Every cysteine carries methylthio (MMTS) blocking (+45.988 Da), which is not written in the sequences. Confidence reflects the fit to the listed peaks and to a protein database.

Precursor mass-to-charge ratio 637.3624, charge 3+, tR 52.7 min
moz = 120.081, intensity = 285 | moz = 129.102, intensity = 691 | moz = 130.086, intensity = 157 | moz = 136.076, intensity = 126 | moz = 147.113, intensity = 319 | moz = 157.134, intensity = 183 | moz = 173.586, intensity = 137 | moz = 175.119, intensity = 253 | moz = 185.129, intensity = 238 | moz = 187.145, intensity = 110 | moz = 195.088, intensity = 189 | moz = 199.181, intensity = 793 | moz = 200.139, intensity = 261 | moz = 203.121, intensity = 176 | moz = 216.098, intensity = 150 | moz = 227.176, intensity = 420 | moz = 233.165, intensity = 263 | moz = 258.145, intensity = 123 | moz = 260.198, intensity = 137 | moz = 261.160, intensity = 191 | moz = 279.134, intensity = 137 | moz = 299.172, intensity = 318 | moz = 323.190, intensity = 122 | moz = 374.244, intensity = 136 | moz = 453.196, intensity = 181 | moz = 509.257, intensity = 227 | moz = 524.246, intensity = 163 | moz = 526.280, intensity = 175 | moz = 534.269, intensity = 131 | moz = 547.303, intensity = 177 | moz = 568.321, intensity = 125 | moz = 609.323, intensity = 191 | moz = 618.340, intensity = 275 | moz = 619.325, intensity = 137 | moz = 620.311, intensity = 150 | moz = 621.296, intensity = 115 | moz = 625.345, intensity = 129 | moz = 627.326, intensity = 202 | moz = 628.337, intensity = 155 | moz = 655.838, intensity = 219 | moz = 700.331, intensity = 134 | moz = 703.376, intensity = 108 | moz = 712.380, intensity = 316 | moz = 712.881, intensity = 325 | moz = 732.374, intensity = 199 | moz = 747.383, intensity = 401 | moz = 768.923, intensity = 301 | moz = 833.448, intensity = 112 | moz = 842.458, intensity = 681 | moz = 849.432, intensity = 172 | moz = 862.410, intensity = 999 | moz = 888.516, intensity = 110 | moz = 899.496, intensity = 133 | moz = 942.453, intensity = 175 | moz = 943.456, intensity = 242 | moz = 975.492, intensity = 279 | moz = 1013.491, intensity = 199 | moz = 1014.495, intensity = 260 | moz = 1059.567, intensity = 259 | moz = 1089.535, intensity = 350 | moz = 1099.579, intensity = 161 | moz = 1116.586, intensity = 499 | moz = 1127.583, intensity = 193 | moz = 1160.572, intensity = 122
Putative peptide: LLFILGHGPLTSEQKEK
ID confidence: near certain
Mods: none
Mass error: -1.0 ppm
Backbone bonds with an ion: 9 of 16
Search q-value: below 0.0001
Protein's organism: Mus musculus
Observed mass: 1909.065 Da
Residues whose order the peaks leave open: P9-L10, T11-E16
Peak assignments: {"120.08": "imm(F)", "129.10": "y1-H2O", "130.09": "y1-NH3", "147.11": "y1", "199.18": "a2", "227.18": "b2", "258.15": "y2-H2O", "374.24": "b3", "627.33": "y11++", "655.84": "y12++", "703.38": "y13-H2O++", "712.38": "y13++", "712.88": "y13++ isotope", "768.92": "y14++", "833.45": "y15-H2O++", "842.46": "y15++", "849.43": "y7", "1059.57": "y9", "1116.59": "y10"}
Probable co-eluting peptide: LANIDEAMLQR [z=2] - y1 175.12, b2 185.13, b3 299.17, y4 547.30, y5 618.34, y6 747.38, y7 862.41, y8 975.49, y9 1089.54, y10 1160.57

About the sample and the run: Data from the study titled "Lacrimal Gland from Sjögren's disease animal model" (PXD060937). The sample comes from Mus musculus. The study compares the lacrimal gland proteome of a mouse model of Sjögren's disease and aqueous-deficient dry eye with wild-type control mice. Lacrimal glands from 38-week-old male NOD-derived NOR/LtJ mice and age- and sex-matched BALB/c controls were analysed by label-free quantitative proteomics. Experimental condition: material: lacrimal gland; strain: NOR/LtJ (NOD-derived); health: Sjögren's disease model (dry eye); time: 38 weeks of age; extract: urea lysate, S-Trap tryptic digest. Proteins were digested with trypsin. The measurements used Orbitrap Fusion ETD as the mass spectrometer and HCD for fragmentation.